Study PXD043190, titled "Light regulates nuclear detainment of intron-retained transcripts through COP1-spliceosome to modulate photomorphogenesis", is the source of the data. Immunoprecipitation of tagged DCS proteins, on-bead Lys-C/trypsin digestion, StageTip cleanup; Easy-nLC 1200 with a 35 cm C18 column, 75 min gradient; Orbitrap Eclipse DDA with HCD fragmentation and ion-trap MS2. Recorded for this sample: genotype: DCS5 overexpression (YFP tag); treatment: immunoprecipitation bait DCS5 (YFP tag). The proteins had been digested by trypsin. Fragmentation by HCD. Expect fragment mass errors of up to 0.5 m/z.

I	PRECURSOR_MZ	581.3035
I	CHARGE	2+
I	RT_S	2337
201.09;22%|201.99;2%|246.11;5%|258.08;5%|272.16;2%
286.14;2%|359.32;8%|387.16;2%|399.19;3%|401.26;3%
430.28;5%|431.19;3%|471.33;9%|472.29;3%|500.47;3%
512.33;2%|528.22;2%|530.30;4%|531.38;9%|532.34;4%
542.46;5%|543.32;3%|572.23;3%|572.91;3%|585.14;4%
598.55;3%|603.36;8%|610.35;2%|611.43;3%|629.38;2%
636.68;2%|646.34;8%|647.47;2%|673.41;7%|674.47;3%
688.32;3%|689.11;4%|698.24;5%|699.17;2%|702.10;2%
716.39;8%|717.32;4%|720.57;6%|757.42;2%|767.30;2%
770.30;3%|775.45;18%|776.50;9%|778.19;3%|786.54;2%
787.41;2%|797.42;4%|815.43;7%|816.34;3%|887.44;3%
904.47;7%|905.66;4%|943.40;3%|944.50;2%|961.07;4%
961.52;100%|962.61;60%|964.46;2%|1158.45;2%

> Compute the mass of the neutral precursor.
By the relation M = (m/z − 1.00728) × 2, M is 1160.592 Da.

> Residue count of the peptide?
11 amino acid residues.

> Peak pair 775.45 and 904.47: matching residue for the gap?
Delta = 129.02; match: glutamate (E) (residue mass 129.04).

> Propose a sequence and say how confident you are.
SIGEEDTALVK [0.99]

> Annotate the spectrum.
y2 = 246.11 | y3 = 359.32 | y4 = 430.28 | y5 = 531.38 | y6 = 646.34 | y7 = 775.45 | y8 = 904.47 | y9 = 961.52 | b2 = 201.09 | b3 = 258.08 | b4 = 387.16 | y6-NH3 = 629.38 | y7-H2O = 757.42 | y8-NH3 = 887.44 | y9-H2O = 943.40 | precursor-H2O++ = 572.23 | y6 M+1 = 647.47 | y7 M+1 = 776.50 | y8 M+1 = 905.66 | y9 M+1 = 962.61

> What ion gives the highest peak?
The peak at m/z 961.52 is the ion y9, which here means the last 9 residues (GEEDTALVK), charge 1+.

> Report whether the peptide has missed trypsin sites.
None were missed.

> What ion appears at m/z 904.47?
m/z 904.47 is labelled y8, which refers to the last 8 residues (EEDTALVK), charge 1+.